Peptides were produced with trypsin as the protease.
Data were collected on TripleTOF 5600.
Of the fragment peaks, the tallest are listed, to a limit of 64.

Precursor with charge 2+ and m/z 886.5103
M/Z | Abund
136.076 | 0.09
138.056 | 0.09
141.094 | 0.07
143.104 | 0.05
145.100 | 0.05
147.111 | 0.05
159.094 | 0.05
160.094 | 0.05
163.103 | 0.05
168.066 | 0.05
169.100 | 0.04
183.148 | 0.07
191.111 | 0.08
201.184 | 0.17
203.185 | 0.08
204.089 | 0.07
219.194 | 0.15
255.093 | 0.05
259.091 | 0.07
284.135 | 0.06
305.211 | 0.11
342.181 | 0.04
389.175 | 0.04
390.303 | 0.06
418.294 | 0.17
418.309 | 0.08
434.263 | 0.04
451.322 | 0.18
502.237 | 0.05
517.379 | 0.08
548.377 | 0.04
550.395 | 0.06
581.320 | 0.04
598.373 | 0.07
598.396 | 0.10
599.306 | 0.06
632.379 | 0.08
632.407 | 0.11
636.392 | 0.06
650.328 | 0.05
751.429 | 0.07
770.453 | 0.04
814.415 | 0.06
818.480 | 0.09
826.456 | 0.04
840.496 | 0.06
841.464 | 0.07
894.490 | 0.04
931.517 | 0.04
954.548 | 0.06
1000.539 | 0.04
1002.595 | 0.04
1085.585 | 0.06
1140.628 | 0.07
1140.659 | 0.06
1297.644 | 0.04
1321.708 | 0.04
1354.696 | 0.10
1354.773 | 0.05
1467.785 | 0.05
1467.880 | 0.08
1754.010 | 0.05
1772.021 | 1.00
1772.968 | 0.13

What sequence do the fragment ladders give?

The 2+ precursor at m/z 886.5103 corresponds to a neutral mass of 1771.006 Da.

Stepping through the y ions from the C-terminus, beginning from water plus a proton (19.018):
y1 451.322: +432.304 = K(+304.21)
y2 598.396: +147.074 = F
y 841.464: +243.068 = perhaps D + Q, or E + N (order unknown)
y 954.548: +113.084 = L/I
y 1140.628: +186.080 = W
Subtract the last y ion from the whole peptide (MH+): 631.39 = a stretch that the mass alone does not identify

b series from the N-terminal end, starting value H+ (1.007):
b1 418.294: +417.287 = L/I with the terminal +304.21
b 818.480: +400.186 = a stretch that the mass alone does not identify
b 1002.595: +184.115 = perhaps A + L/I (order unknown)
b 1321.708: +319.113 = a stretch that the mass alone does not identify
Taking water and the last b ion from MH+ leaves 432.29 = K(+304.21)

Between the cleavages of b 418.294 and y 1140.628, by the precursor mass: 214.10 = perhaps D + V (order unknown)
Between the cleavages of b 1002.595 and y 841.464, by the precursor mass: 71.04 = A
Between the cleavages of b 1002.595 and y 598.396, by the precursor mass: 172.03 = perhaps D + G (order unknown)

Together the steps give [+304.2054]-L[214.10]WLA[172.03]FK[+304.2054], with each open stretch written as its mass. Read L as L or I.

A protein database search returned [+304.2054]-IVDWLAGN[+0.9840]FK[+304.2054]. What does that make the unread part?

214.10 = VD (calculated 214.095)
172.03 = GN[+0.9840] (calculated 172.048)
The whole peptide comes to 1771.013 Da, against 1771.006 measured.

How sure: probable
Assignments:
1772.021	p
451.322	y1
418.294	b1
305.211	tag ion
598.396	y2
818.480	b4
1140.628	y7
841.464	y5
954.548	y6
390.303	a1
159.094	imm(W)
1002.595	b6
1321.708	b9